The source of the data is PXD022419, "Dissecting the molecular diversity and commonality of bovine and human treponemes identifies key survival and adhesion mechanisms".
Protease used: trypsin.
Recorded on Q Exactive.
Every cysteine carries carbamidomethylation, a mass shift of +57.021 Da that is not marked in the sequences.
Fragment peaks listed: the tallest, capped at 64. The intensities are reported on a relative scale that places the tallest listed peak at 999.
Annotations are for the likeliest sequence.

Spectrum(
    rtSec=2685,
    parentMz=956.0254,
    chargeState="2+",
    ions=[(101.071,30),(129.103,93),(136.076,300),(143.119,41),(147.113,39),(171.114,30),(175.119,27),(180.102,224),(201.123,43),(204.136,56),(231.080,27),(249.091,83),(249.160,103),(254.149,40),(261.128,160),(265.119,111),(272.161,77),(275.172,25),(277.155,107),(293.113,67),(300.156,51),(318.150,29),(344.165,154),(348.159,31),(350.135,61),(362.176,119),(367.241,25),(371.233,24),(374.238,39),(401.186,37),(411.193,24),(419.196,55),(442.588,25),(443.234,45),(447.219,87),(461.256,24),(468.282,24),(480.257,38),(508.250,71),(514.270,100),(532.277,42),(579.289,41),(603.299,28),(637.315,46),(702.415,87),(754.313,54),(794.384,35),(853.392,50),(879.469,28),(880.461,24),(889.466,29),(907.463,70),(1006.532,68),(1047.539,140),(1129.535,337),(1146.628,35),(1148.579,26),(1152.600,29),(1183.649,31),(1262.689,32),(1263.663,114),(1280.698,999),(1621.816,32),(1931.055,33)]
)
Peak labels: 147.113 is y1 +K | 275.172 is y2 +Q | 374.238 is y3 +V | 702.415 is y7 | 1183.649 is y12 | 1280.698 is y13 +P | 261.128 is b2 +LM(+15.99) | 362.176 is b3 +T | 532.277 is b5 +VA | 129.103 is y1-H2O | 1262.689 is y13-H2O | 1263.663 is y13-NH3 | 344.165 is b3-H2O | 443.234 is b4-H2O | 468.282 is b5-CH4SO | 514.270 is b5-H2O | 254.149 is internal TVA-H2O | 272.161 is internal TVA | 348.159 is internal M(+15.99)TV | 371.233 is internal TVAV | 419.196 is internal M(+15.99)TVA | 508.250 is internal PPQNA | 579.289 is internal PPQNAA | 101.071 is Imm-Q
Best match: LM(+15.99)TVAVPPQNAAGTGIVQK
Conf.: 99%
Chemical formula: C83H143N23O26S
Calculated monoisotopic mass: 1910.0295 Da
Error: +3.5 ppm
Intensity explained: 48%
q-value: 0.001
Measured neutral mass: 1910.036 Da
Order not shown by the fragments: L1-M2, V4-A5, P8-A12, G13-I16